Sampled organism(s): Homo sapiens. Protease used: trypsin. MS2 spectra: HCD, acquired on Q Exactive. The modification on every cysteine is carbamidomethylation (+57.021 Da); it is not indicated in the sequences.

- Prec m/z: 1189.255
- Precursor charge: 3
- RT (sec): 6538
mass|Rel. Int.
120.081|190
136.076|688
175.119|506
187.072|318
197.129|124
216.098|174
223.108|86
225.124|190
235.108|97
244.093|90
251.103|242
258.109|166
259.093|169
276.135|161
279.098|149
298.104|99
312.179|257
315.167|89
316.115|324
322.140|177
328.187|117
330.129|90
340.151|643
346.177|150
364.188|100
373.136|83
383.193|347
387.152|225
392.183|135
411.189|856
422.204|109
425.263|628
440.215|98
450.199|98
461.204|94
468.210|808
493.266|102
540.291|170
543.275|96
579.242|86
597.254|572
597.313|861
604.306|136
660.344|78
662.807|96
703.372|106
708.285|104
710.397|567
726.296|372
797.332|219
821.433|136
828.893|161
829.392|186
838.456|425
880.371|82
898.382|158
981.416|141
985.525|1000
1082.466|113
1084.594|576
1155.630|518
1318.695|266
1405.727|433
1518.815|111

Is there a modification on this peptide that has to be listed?
Yes, this peptide has cyclisation to pyroglutamate on the N-terminus and a diglycine remnant of ubiquitin on K12.

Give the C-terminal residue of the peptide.
Arginine, written R.

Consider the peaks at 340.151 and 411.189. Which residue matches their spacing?
Gap 71.038: alanine (A), residue mass 71.037.

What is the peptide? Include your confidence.
- [Gln->pyro-Glu]-QLDAGEEATTTK[GG]SQVLDYLSYAVFQLGDLHR (99%)

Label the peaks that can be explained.
985.525 = y8; 597.313 = y5; 411.189 = b4; 468.210 = b5; 136.076 = imm(Y); 340.151 = b3; 425.263 = y3; 1084.594 = y9; 597.254 = b6; 710.397 = y6; 1155.630 = y10; 175.119 = y1; 1405.727 = y12; 838.456 = y7; 726.296 = b7; 383.193 = a4; 316.115 = int GEE; 187.072 = int DA; 1318.695 = y11; 312.179 = y2; 251.103 = int SY; 387.152 = int AGEE; 797.332 = b8; 225.124 = b2; 120.081 = imm(F); 829.392 = b15²⁺+i; 322.140 = b3-H2O; 216.098 = int SQ; 540.291 = y4; 259.093 = int EE; 258.109 = int AGE; 828.893 = b15²⁺; 276.135 = int FQ; 898.382 = b9; 346.177 = int YLS-H2O; 279.098 = int DY; 981.416 = b10-H2O; 821.433 = y7-NH3; 392.183 = int LDY; 197.129 = a2; 328.187 = int VLD; 1082.466 = b11-H2O; 1518.815 = y13; 703.372 = y12²⁺; 708.285 = b7-H2O; 493.266 = y8²⁺; 364.188 = int YLS; 298.104 = int GEE-H2O; 440.215 = a5; 450.199 = b5-H2O; 235.108 = int YA; 662.807 = b12-H2O²⁺; 244.093 = int DAG; 330.129 = int EEA; 315.167 = int SQV; 579.242 = b6-H2O; 223.108 = int SY-CO; 373.136 = int DAGE; 880.371 = b9-H2O

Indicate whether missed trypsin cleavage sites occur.
There are none.

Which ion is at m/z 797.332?
m/z 797.332, ion b8, the first 8 residues (QLDAGEEA), charge 1+.

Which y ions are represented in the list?
y1, y2, y3, y4, y5, y6, y7, y8, y9, y10, y11, y12 and y13.